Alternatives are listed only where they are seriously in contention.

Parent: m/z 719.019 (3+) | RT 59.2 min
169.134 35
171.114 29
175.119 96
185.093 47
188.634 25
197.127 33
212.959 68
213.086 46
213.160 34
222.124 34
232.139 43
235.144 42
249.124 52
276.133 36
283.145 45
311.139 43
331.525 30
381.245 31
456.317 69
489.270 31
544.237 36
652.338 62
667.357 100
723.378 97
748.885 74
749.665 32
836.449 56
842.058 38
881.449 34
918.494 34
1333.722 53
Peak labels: 175.119: y1, 232.139: y2, 489.270: y4, 652.338: y5, 723.378: y6, 836.449: y7, 1333.722: y12, 667.357: y12^2, 748.885: y13^2, 213.086: b2, 918.494: y8-17, 185.093: a2, 213.160: int VL, 276.133: int FQ
Interpretation: DPGNFQYPAETVLAYKEGR
Confidence in the match: confident, 99%
Other contenders: -
Modified residues: none | Elemental formula: C97H143N25O31 | Calculated monoisotopic mass: 2154.0382 Da | Matched intensity: 54% | Bonds covered: 9 of 18 | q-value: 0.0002 | Protein's organism: Bos taurus

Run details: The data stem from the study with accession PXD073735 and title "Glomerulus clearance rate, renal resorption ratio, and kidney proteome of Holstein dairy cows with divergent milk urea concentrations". The sample material stems from Bos taurus. Cleaved with trypsin. The instrument was Q Exactive HF.